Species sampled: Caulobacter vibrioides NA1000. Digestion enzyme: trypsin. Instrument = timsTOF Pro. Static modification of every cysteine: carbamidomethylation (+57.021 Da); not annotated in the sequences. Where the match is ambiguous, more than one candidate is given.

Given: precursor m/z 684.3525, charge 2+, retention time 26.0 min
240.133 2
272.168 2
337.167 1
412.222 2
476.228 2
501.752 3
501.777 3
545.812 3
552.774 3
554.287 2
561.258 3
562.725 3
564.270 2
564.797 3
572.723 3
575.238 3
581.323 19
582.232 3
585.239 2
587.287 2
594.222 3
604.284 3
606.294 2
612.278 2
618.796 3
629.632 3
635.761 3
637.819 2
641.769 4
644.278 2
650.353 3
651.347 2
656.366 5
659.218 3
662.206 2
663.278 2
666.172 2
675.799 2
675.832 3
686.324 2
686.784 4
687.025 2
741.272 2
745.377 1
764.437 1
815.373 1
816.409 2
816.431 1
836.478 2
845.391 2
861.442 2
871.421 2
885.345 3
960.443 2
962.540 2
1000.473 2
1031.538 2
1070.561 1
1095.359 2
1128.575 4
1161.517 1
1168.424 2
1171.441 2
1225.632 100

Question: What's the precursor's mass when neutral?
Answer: A neutral mass of 1366.690 Da follows from (m/z − 1.00728) × 2.

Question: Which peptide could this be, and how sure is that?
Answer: AAPPGTGVIAGGPM[Oxidation]R [90%]

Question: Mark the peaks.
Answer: 240.133 is b3, 476.228 is y4, 564.797 is y12^2, 604.284 is y6, 651.347 is b8, 764.437 is b9, 816.431 is y8, 1031.538 is y11, 1128.575 is y12, 1225.632 is y13

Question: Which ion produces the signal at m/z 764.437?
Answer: At m/z 764.437 the ion is b9, which denotes the first 9 residues (AAPPGTGVI), charge 1+.

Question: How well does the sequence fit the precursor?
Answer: Calculated m/z 684.3586 implies an error of -9.0 ppm.

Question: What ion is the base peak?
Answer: It is y13 at m/z 1225.632: the last 13 residues (PPGTGVIAGGPMR), charge 1+.

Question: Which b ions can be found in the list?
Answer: b3, b8 and b9.